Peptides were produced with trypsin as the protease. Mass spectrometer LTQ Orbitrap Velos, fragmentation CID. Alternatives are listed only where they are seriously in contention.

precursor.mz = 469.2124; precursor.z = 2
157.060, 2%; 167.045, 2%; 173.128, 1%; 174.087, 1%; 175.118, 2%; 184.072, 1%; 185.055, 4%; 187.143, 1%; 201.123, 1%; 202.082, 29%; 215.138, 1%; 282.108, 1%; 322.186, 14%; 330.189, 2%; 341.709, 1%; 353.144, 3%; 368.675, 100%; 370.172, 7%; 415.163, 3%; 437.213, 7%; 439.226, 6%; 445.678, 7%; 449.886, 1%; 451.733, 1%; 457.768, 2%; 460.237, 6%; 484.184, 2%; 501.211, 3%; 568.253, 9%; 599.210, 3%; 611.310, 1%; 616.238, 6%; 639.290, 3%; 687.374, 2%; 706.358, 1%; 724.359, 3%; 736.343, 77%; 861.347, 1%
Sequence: SNPAMDFR
Match confidence: confident
Formula: C39H60N12O13S
Calculated monoisotopic mass: 936.4124 Da
Explained intensity: 87%
Explained peaks:
mz,ion
368.675,y6 2+
736.343,y6
202.082,b2
322.186,y2
568.253,y4
437.213,y3
370.172,b4
616.238,b6
185.055,b2-NH3
639.290,y5
415.163,internal PAMD
353.144,b4-NH3
501.211,b5
599.210,b6-NH3
484.184,b5-NH3
175.118,y1
184.072,b2-H2O
174.087,a2
282.108,b3-NH3